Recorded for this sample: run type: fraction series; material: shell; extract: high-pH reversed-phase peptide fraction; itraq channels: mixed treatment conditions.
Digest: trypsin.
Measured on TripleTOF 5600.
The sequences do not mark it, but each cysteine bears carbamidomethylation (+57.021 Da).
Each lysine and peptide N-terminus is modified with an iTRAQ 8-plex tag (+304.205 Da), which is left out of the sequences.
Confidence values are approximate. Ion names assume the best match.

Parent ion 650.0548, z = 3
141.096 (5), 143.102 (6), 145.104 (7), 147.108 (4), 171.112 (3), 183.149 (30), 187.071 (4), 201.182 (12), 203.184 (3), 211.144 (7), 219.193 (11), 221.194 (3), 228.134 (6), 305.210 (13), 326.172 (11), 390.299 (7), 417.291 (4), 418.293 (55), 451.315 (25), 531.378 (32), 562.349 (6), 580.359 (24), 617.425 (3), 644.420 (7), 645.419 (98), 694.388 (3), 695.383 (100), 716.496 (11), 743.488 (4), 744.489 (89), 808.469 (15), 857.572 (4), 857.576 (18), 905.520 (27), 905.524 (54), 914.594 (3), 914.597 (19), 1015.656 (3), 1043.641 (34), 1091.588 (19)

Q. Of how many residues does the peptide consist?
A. Residue count: 12.

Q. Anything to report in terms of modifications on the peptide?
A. No modification to report.

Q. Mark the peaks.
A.
171.112 internal IG
183.149 internal PI-28
187.071 internal GE
211.144 internal PI
228.134 internal IN
305.210 tag ion
326.172 internal PID
390.299 a1
418.293 b1
451.315 y1
531.378 b2
562.349 y2-18
580.359 y2
617.425 a3
645.419 b3
695.383 y3
716.496 a4
744.489 b4
808.469 y4
857.576 b5
905.524 y5
914.597 b6
1043.641 b7
1091.588 y7

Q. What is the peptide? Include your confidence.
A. IINVIGEPIDEK
Match confidence: 99%

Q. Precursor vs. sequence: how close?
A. Error -3.9 ppm vs. calculated m/z 650.0573.

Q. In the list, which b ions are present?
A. b1, b2, b3, b4, b5, b6 and b7.

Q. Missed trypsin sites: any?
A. Missed cleavages: none.

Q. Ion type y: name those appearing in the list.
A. y1, y2, y3, y4, y5 and y7.